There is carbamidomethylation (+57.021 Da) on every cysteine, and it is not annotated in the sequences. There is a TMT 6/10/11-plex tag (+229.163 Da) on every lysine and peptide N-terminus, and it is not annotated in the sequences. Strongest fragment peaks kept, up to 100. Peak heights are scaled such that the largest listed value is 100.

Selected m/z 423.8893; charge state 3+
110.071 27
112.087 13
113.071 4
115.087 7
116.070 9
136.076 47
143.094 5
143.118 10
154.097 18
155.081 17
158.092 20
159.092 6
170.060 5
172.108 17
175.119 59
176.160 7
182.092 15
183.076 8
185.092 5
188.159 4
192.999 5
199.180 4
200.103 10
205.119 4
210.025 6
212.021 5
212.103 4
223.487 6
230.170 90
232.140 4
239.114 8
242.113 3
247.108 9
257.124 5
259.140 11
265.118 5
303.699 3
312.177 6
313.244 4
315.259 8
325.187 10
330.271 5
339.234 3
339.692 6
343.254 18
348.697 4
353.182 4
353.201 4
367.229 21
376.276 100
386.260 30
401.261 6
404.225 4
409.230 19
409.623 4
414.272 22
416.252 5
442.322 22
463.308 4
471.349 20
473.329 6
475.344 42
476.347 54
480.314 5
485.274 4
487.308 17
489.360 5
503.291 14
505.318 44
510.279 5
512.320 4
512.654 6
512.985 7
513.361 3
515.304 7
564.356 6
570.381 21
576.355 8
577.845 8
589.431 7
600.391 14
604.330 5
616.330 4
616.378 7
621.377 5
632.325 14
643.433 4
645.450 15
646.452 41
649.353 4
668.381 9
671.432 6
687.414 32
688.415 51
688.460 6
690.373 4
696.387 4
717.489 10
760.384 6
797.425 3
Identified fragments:
175.119 y1 +R
312.177 y2 +H
409.230 y3 +P
205.119 y3(2+)
510.279 y4 +T
416.252 b1 +W
632.325 b3 +SE
760.384 b4 +Q
158.092 y1-NH3
485.274 b2-H2O
604.330 a3
110.071 Imm-H
112.087 Imm-R-NH3
159.092 Imm-W
230.170 intact tag
Possible identities:
* WSEQTPHR 90%
Modified residues: only the fixed ones
Matched intensity: 21%
Source protein: Plasminogen (Plg, P20918)
Protein's organism: Mus musculus
Neutral mass: 1268.646 Da

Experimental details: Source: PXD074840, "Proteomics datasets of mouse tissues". Species sampled: Mus musculus. Tissue-resolved proteome and N-glycoproteome atlas of adult male and female C57BL/6N mice across many tissues. Each tissue was analysed as a TMT 11-plex set of five males and five females plus a pooled reference. For digestion, trypsin was used. Instrument: Orbitrap Exploris 240; fragmentation: HCD.